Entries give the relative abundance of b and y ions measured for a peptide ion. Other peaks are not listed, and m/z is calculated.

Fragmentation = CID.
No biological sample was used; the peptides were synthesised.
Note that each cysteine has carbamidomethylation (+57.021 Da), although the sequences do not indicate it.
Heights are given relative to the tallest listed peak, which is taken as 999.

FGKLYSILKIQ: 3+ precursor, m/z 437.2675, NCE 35
251.173 110 y(4)^2
260.160 40 y(2)
305.173 30 b(5)^2
307.715 130 y(5)^2
333.192 50 b(3)
348.689 90 b(6)^2
351.231 60 y(6)^2
388.255 250 y(3)
405.231 150 b(7)^2
446.276 10 b(4)
461.773 40 b(8)^2
501.340 999 y(4)
553.353 40 y(9)^2
581.863 240 y(10)^2
609.340 90 b(5)
614.424 130 y(5)
696.372 240 b(6)
701.456 40 y(6)
809.456 90 b(7)

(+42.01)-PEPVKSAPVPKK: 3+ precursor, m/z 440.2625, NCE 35
186.634 10 y(3)^2
269.113 130 b(2)
284.694 380 y(5)^2
320.213 20 y(6)^2
340.684 40 b(6)^2
372.261 480 y(3)
376.203 80 b(7)^2
424.729 150 b(8)^2
427.777 20 y(8)^2
465.234 40 b(4)
471.329 40 y(4)
474.263 20 b(9)^2
477.311 20 y(9)^2
525.837 999 y(10)^2
568.382 609 y(5)
590.358 460 y(11)^2
593.329 10 b(5)
680.361 160 b(6)
726.451 20 y(7)
751.398 310 b(7)
947.520 10 b(9)

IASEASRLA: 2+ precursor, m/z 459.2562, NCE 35
185.128 340 b(2)
203.139 70 y(2)
223.640 20 y(4)^2
272.160 60 b(3)
323.680 10 y(6)^2
358.190 480 b(7)^2
359.240 130 y(3)
367.196 250 y(7)^2
401.203 380 b(4)
402.714 50 y(8)^2
414.732 539 b(8)^2
446.272 300 y(4)
472.240 60 b(5)
517.309 360 y(5)
559.272 40 b(6)
646.352 120 y(6)
715.373 260 b(7)
733.384 999 y(7)
804.421 80 y(8)
828.457 30 b(8)

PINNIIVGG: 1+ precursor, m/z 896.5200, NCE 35
325.187 70 b(3)
439.230 90 b(4)
552.314 490 b(5)
665.398 609 b(6)
686.383 20 y(7)
764.466 999 b(7)
821.488 360 b(8)

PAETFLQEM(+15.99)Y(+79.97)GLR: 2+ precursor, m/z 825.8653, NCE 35
288.203 60 y(2)
298.140 210 b(3)
345.224 150 y(3)
399.187 200 b(4)
432.670 20 y(6)^2
496.699 50 y(7)^2
546.256 290 b(5)
553.241 70 y(8)^2
588.254 320 y(4)
626.775 100 y(9)^2
659.340 340 b(6)
677.299 130 y(10)^2
735.290 340 y(5)
741.820 110 y(11)^2
777.339 809 y(12)^2
787.398 430 b(7)
864.332 280 y(6)
916.441 210 b(8)
992.391 80 y(7)
1063.476 70 b(9)
1105.475 999 y(8)
1252.543 440 y(9)
1306.506 130 b(10)
1353.591 350 y(10)
1363.528 30 b(11)
1476.612 170 b(12)
1482.633 50 y(11)
1553.671 20 y(12)

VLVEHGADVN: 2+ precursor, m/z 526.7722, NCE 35
213.160 180 b(2)
232.129 90 y(2)
312.228 40 b(3)
347.156 70 y(3)
411.211 110 b(8)^2
418.193 20 y(4)
420.696 70 y(8)^2
441.271 30 b(4)
460.745 160 b(9)^2
475.215 30 y(5)
477.238 50 y(9)^2
578.330 30 b(5)
612.274 50 y(6)
706.388 250 b(7)
741.316 100 y(7)
821.415 280 b(8)
840.385 480 y(8)
920.484 999 b(9)
953.469 30 y(9)

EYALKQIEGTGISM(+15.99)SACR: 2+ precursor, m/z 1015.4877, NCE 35
335.150 32 y(2)
364.150 129 b(3)
406.187 32 y(3)
477.234 129 b(4)
493.219 97 y(4)
499.723 64 y(9)^2
605.329 161 b(5)
640.254 64 y(5)
727.286 387 y(6)
733.388 193 b(6)
769.382 97 b(14)^2
777.374 290 y(14)^2
833.916 258 y(15)^2
840.370 193 y(7)
846.472 258 b(7)
848.417 64 b(16)^2
869.435 129 y(16)^2
897.392 451 y(8)
950.966 290 y(17)^2
975.515 612 b(8)
998.439 451 y(9)
1032.536 64 b(9)
1055.461 999 y(10)
1133.584 97 b(10)
1184.503 741 y(11)
1297.588 612 y(12)
1303.689 193 b(12)
1425.646 774 y(13)
1553.741 129 y(14)
1624.789 32 b(15)
1855.856 64 b(17)

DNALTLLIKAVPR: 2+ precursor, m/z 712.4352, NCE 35
230.077 110 b(2)
272.172 110 y(2)
301.114 160 b(3)
342.232 20 y(6)^2
371.240 90 y(3)
398.774 70 y(7)^2
414.198 80 b(4)
442.277 70 y(4)
455.316 30 y(8)^2
505.840 80 y(9)^2
515.246 90 b(5)
527.319 30 b(10)^2
562.382 150 y(10)^2
570.372 849 y(5)
576.853 180 b(11)^2
597.900 180 y(11)^2
625.379 70 b(12)^2
628.330 170 b(6)
654.922 430 y(12)^2
683.456 999 y(6)
741.414 230 b(7)
796.540 669 y(7)
854.498 190 b(8)
909.624 440 y(8)
982.593 30 b(9)
1010.672 519 y(9)
1123.756 120 y(10)
1194.793 40 y(11)
1249.751 20 b(12)

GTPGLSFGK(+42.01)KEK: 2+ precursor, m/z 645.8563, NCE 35
566.822 999 y(10)^2
617.346 10 y(11)^2
631.377 30 y(5)
778.446 40 y(6)
865.478 100 y(7)
978.562 10 y(8)
1035.583 30 y(9)
1132.636 30 y(10)
1144.600 10 b(11)

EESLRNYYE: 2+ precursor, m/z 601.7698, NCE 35
259.092 127 b(2)
308.158 18 b(5)^2
311.124 999 y(2)
346.124 36 b(3)
372.669 54 y(5)^2
429.211 54 y(6)^2
446.712 127 b(7)^2
459.209 36 b(4)
472.727 164 y(7)^2
474.187 109 y(3)
528.243 763 b(8)^2
537.249 182 y(8)^2
588.230 254 y(4)
615.310 127 b(5)
729.353 109 b(6)
744.331 309 y(5)
857.415 109 y(6)
892.416 599 b(7)
944.447 345 y(7)
1055.479 527 b(8)
1073.490 18 y(8)

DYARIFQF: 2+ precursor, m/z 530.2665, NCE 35
166.086 200 y(1)
279.098 80 b(2)
294.145 20 y(2)
383.698 10 b(6)^2
391.221 70 y(6)^2
441.213 10 y(3)
447.727 999 b(7)^2
506.236 20 b(4)
554.297 10 y(4)
619.320 20 b(5)
766.388 40 b(6)
781.436 330 y(6)
894.447 689 b(7)

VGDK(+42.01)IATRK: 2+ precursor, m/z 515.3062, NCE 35
157.097 20 b(2)
272.124 70 b(3)
278.160 80 b(5)^2
303.214 100 y(2)
379.748 929 y(6)^2
404.262 280 y(3)
437.261 490 y(7)^2
442.230 420 b(4)
465.772 599 y(8)^2
475.299 999 y(4)
555.314 200 b(5)
588.383 539 y(5)
626.351 80 b(6)
727.398 30 b(7)
758.488 130 y(6)
873.515 50 y(7)
883.500 240 b(8)
930.537 70 y(8)

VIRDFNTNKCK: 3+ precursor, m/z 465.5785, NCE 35
147.113 40 y(1)
185.134 260 b(3)^2
213.160 140 b(2)
218.123 30 y(3)^2
242.648 40 b(4)^2
275.144 70 y(4)^2
307.143 999 y(2)
316.182 230 b(5)^2
325.668 180 y(5)^2
369.261 80 b(3)
373.203 290 b(6)^2
382.690 120 y(6)^2
423.727 250 b(7)^2
435.238 230 y(3)
456.224 929 y(7)^2
484.288 769 b(4)
513.737 60 y(8)^2
544.796 669 b(9)^2
549.281 639 y(4)
591.788 849 y(9)^2
624.811 200 b(10)^2
631.356 340 b(5)
648.330 300 y(10)^2
650.329 480 y(5)
745.399 330 b(6)
764.372 50 y(6)
846.447 100 b(7)

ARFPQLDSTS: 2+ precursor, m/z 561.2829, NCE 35
207.098 70 y(2)
228.146 80 b(2)
294.130 60 y(3)
357.208 40 b(6)^2
375.214 110 b(3)
409.157 60 y(4)
414.722 100 b(7)^2
458.238 80 b(8)^2
472.267 30 b(4)
508.762 999 b(9)^2
522.241 150 y(5)
525.764 40 y(9)^2
600.325 230 b(5)
650.299 20 y(6)
713.409 310 b(6)
747.352 100 y(7)
828.436 290 b(7)
894.420 140 y(8)
915.468 180 b(8)
1016.516 30 b(9)